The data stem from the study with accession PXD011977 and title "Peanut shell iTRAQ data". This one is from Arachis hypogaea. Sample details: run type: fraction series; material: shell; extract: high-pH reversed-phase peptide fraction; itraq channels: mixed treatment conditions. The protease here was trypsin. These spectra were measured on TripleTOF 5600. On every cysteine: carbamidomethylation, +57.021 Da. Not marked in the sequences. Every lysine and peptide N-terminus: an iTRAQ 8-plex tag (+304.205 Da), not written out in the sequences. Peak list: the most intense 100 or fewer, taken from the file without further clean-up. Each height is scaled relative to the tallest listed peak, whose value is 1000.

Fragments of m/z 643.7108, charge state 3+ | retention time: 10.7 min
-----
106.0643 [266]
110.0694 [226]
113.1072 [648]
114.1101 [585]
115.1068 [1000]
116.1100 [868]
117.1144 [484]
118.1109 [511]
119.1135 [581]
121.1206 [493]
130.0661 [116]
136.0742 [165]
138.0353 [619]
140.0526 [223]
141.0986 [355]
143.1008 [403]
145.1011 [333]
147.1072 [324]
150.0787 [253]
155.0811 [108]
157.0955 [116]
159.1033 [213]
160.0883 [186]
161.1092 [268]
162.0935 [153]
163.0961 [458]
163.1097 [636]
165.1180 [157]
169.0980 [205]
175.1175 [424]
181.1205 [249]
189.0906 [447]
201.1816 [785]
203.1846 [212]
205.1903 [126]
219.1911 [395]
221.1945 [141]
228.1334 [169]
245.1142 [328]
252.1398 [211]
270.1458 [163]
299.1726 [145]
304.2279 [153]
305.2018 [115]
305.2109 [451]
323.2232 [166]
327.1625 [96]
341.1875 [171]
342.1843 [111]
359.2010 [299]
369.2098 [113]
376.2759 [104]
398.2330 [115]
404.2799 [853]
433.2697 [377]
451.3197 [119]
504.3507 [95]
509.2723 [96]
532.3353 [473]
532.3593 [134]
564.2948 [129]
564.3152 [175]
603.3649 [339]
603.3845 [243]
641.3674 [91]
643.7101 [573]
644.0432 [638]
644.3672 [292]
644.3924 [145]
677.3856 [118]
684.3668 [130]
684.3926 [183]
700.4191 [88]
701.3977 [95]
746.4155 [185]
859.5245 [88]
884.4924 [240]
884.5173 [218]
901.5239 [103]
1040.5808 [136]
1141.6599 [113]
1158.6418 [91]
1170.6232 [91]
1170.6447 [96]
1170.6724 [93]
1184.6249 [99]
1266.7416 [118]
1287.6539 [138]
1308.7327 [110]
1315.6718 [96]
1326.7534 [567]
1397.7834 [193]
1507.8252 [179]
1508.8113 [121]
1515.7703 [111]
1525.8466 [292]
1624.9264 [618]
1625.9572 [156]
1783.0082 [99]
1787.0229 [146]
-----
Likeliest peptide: VQAPATGVTVSVRPSR (very high)
PTMs: only the fixed ones | Elemental formula: C76[13C]7H145N26[15N]O25
Peak assignments: 175.1175 y1, 359.2010 y3, 701.3977 y6, 901.5239 y8, 1158.6418 y11, 1326.7534 y13, 1397.7834 y14, 1525.8466 y15, 404.2799 b1, 532.3353 b2, 603.3845 b3, 700.4191 b4, 341.1875 y3-18, 299.1726 y5-17^2, 684.3668 y6-17, 884.4924 y8-17, 1040.5808 y10-17, 1308.7327 y13-18, 1507.8252 y15-18, 504.3507 a2, 643.7101 p^3, 270.1458 internal PAT, 327.1625 internal PATG, 305.2109 whole tag, 113.1072 tag reporter, 114.1101 tag reporter, 115.1068 tag reporter, 116.1100 tag reporter, 117.1144 tag reporter, 118.1109 tag reporter, 119.1135 tag reporter, 121.1206 tag reporter, 644.0432 p^3+i